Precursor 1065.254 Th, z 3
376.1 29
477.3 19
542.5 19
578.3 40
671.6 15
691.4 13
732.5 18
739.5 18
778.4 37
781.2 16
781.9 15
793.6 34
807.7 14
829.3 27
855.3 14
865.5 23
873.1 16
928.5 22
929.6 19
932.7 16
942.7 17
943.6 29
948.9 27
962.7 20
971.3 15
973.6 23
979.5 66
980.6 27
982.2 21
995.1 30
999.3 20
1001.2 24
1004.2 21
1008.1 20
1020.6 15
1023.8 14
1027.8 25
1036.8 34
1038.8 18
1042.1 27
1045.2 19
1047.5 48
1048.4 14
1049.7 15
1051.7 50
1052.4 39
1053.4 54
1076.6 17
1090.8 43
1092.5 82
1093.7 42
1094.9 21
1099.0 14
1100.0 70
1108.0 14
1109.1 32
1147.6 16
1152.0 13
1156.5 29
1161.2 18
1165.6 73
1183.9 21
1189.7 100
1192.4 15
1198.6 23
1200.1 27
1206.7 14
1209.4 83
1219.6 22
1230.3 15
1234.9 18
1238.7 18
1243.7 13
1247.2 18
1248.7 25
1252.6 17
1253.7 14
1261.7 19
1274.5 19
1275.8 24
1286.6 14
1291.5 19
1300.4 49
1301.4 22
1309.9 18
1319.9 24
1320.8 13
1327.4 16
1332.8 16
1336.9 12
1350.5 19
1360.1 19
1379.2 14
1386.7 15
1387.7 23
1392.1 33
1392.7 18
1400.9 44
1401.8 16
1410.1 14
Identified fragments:
376.1	y1
477.3	y2
578.3	y3
691.4	y4
778.4	y5
865.5	y6
979.5	y7
1092.5	y8
948.9	y15^2+
995.1	b16^2+
1051.7	b17^2+
1108.0	b18^2+
1165.6	b19^2+
980.6	y7 13C
Top hit: K(+229.16)ISIPVDISDSDMMLNIINSSITTK(+229.16) (98%)
Matched intensity: 21%; Backbone bonds with an ion: 10 of 24; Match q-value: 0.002; Order not shown by the fragments: K1-D10, S11-N16

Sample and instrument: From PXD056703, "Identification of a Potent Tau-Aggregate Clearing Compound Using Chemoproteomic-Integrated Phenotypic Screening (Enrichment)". Sample origin: Homo sapiens. Sample conditions: strain: SH-SY5Y; material: cell lysate; extract: streptavidin enrichment of probe-labelled proteins. Digestion: trypsin. Instrument and fragmentation method: Orbitrap Fusion Lumos, CID. MS2 resolution: low (0.5 m/z tolerance).